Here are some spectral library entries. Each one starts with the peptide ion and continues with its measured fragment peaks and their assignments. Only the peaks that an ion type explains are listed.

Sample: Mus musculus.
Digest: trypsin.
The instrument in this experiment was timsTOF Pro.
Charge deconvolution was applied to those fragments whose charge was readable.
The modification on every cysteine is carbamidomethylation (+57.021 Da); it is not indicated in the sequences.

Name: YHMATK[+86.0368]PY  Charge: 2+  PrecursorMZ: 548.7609
818.386=1.000 (b6)
800.377=0.523 (b6-H2O)
279.134=0.265 (y2)
1096.519=0.185 (prec)
604.258=0.133 (b5)
790.391=0.090 (a6)
586.250=0.054 (b5-H2O)
493.270=0.050 (y3)
432.167=0.035 (b3)
915.441=0.033 (b7)
409.700=0.030 (b6++)
503.205=0.021 (b4)
897.434=0.013 (b7-H2O)
594.313=0.013 (y4)
Chance of being right: 0.90